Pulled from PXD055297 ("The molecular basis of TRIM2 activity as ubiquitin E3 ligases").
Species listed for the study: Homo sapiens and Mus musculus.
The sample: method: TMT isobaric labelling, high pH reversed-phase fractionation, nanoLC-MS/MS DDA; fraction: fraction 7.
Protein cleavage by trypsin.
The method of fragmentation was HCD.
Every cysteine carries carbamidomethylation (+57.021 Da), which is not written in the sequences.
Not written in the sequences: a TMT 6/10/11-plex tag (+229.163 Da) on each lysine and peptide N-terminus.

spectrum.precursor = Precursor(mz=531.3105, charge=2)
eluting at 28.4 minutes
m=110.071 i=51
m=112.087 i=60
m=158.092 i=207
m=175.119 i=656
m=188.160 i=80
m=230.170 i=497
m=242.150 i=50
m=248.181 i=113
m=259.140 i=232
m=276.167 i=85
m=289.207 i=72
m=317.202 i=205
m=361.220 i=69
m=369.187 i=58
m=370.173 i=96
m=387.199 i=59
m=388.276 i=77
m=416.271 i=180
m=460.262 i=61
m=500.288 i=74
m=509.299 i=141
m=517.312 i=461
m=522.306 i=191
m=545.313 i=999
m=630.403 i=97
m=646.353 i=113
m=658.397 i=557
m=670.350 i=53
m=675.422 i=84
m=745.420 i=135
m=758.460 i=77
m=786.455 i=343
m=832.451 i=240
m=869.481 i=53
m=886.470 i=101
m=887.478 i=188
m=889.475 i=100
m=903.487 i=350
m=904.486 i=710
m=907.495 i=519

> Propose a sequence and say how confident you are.
SVELQTR
Assignment confidence: almost certain, 99%
Other candidates: none

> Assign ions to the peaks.
imm. R-NH3	112.087
y(1)-NH3	158.092
y(1)	175.119
tag ion	230.170
int LQ	242.150
y(2)-NH3	259.140
y(2)	276.167
a(1)	289.207
b(1)	317.202
y(3)-NH3	387.199
a(2)	388.276
b(2)	416.271
y(4)-NH3	500.288
y(4)	517.312
prec-H2O^2	522.306
b(3)	545.313
a(4)	630.403
y(5)	646.353
b(4)	658.397
y(6)	745.420
a(5)	758.460
b(5)	786.455

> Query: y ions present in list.
y1, y2, y4, y5 and y6.